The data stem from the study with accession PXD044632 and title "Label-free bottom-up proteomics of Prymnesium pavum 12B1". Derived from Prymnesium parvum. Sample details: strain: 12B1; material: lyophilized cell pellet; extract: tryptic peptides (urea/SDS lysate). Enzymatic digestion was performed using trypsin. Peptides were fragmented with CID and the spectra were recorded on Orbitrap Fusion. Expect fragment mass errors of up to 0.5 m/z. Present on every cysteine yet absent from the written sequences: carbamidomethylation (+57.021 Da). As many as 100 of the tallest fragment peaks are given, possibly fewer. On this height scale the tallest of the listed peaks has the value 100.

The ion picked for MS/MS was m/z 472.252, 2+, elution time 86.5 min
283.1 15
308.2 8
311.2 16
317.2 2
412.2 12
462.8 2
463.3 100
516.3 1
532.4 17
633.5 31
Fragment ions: a2+ 283.1; y5-H2O++ 308.2; b2+ 311.2; y5++ 317.2; b3+ 412.2; precursor-H2O++ 463.3; y4+ 532.4; y5+ 633.5
Best candidate: YFTPLFR [fairly high]
Modifications: none
Chemical formula: C48H66N10O10
Monoisotopic mass: 942.4963 Da
Matched intensity: 99%
Bond coverage: 2 of 6
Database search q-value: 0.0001
Protein match: Uncharacterized protein (AB1Y20_005533, A0AB34J6U4)
Residues: 165-171
Taxon: Prymnesium parvum
Observed mass: 942.489 Da
Order not fixed by the main ion series: Y1-F2, P4-R7